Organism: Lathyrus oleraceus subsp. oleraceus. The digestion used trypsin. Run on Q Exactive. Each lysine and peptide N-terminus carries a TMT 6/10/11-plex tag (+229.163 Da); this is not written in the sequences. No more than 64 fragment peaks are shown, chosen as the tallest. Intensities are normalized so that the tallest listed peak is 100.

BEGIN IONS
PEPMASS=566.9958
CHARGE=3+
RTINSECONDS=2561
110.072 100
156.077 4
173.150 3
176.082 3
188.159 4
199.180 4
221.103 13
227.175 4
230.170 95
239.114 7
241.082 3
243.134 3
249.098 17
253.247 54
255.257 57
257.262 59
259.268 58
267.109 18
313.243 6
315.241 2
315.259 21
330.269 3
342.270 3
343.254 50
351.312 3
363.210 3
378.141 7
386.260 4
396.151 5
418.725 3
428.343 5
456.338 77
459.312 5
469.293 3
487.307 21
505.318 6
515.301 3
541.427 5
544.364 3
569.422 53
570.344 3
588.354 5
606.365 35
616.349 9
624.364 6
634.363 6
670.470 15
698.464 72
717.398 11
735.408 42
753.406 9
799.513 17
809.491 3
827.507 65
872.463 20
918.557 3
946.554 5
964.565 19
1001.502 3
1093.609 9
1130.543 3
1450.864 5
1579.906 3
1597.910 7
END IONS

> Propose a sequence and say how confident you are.
#1 ILLEEHEKET 99%

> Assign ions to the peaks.
H immonium = 110.072, tag ion = 230.170, b2 = 456.338, b4 = 698.464, b5 = 827.507, b3 = 569.422, b1 = 343.254, y4 = 735.408, y3 = 606.365, EK internal = 487.307, a1 = 315.259, y5 = 872.463, b6 = 964.565, EH internal = 267.109, EH-H2O internal = 249.098, a5 = 799.513, a4 = 670.470, y4-H2O = 717.398, EHEK internal = 753.406, b7 = 1093.609, EKE internal = 616.349, EH-CO internal = 239.114, EEH-H2O internal = 378.141, HEK internal = 624.364, EK-CO internal = 459.312, b8 = 1450.864, a3 = 541.427, b6-H2O = 946.554, a2 = 428.343, y3-H2O = 588.354, EEH internal = 396.151, LL internal = 227.175, LL-CO internal = 199.180, b9 = 1579.906, y6 = 1001.502, b5-H2O = 809.491, y7 = 1130.543, LE internal = 243.134

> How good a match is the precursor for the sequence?
m/z calculated: 566.9941. Resulting error: +3.0 ppm.

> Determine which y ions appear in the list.
y3, y4, y5, y6 and y7.